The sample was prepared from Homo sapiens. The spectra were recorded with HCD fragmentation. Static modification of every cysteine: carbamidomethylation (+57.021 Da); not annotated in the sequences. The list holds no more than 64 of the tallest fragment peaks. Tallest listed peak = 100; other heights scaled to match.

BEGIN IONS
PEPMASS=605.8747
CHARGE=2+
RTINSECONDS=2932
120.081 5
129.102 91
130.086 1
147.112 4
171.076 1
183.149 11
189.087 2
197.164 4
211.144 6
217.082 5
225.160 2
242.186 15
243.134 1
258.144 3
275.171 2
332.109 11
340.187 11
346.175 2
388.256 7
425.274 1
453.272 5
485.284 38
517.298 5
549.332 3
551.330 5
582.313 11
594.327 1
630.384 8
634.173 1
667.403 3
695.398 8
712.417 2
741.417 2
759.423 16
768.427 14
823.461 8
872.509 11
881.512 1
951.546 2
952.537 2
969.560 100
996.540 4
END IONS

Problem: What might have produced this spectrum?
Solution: LKPLELELQK (0.99)

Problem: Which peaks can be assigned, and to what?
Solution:
129.10	y1-H2O
130.09	y1-NH3
147.11	y1
183.15	PL-CO internal
211.14	PL internal
225.16	b2-NH3
242.19	b2
243.13	LE internal
258.14	y2-NH3
275.17	y2
340.19	PLE internal
388.26	y3
453.27	PLEL internal
485.28	y8++
517.30	y4
549.33	y9++
582.31	PLELE internal
630.38	y5
695.40	PLELEL internal
741.42	y6-H2O
759.42	y6
872.51	y7
951.55	y8-H2O
952.54	y8-NH3
969.56	y8

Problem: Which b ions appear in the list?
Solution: b2.

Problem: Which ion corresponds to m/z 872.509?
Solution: That peak, m/z 872.509, is y7: the last 7 residues (LELELQK), charge 1+.

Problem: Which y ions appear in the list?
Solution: y1, y2, y3, y4, y5, y6, y7, y8 and y9.

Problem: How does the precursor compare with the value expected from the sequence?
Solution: Theory gives m/z 605.8739; the error is then +1.3 ppm.